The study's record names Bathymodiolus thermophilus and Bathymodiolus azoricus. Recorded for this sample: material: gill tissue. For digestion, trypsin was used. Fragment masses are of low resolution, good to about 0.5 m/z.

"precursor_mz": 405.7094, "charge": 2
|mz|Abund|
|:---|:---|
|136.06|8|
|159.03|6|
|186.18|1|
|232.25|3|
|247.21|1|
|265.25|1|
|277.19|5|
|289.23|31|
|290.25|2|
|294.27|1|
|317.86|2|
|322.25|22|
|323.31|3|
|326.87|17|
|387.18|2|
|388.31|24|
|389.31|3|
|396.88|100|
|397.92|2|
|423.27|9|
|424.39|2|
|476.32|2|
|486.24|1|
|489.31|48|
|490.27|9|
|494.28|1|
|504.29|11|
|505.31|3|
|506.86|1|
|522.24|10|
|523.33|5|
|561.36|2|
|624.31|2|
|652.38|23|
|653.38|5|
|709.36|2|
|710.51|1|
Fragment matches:
mz,ion
232.25,y2 +GR
289.23,y3 +G
388.31,y4 +V
489.31,y5 +T
652.38,y6 +Y
326.87,y6 2+
709.36,y7 +G
159.03,b2 +TG
322.25,b3 +Y
423.27,b4 +T
522.24,b5 +V
317.86,y6-H2O 2+
504.29,b5-H2O
561.36,b6-H2O
396.88,p-H2O 2+
136.06,imm Y
389.31,y4 M+1
424.39,b4 M+1
490.27,y5 M+1
653.38,y6 M+1
Rank 1: TGYTVGGR
Confidence: 99%
PTMs: none | Formula: C34H55N11O12 | Calculated monoisotopic mass: 809.4032 Da | Mass error: +1.3 ppm | Explained intensity: 91% | Observed mass: 809.404 Da